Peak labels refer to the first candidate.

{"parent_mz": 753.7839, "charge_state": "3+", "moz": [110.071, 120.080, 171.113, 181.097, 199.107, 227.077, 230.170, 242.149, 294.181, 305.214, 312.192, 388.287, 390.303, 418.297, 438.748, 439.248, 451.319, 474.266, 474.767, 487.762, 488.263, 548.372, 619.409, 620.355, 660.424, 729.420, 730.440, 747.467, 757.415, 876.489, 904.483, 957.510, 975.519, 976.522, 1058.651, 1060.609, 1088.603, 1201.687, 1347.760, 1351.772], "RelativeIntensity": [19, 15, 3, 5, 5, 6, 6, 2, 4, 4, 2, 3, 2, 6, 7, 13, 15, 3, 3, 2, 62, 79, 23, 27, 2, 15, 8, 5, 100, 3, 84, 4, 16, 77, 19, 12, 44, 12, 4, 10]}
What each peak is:
757.415	b4
904.483	b5
548.372	y2
488.263	b6²⁺
1088.603	b7
620.355	b3
619.409	y3
1058.651	y7
110.071	Imm-H
975.519	b6
451.319	y1
729.420	a4
120.080	Imm-F
1060.609	a7
1201.687	b8
730.440	y4-NH3
418.297	b1
747.467	y4
181.097	int(PT-H2O)
199.107	int(PT)
957.510	b6-H2O
294.181	int(IPT-H2O)
305.214	whole tag
171.113	int(PT-CO)
876.489	a5
242.149	int(LQ)
390.303	a1
312.192	int(IPT)
Assignment: [TMTpro]-ISDHFAIIPTLQAPK[TMTpro]
Match confidence: near certain, 99%
Formula: C93[13C]14H173N21[15N]4O27
Theoretical neutral mass: 2258.3284 Da
Mass error: +0.7 ppm
Explained intensity: 82%
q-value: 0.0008
Observed mass: 2258.330 Da
Order taken from the database: S2-D3, P9-L11

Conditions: Digestion: trypsin. Mass spectrometer used: Orbitrap Exploris 480. The peak lists were processed by MaxQuant, which moves fragments of known charge to their 1+ m/z.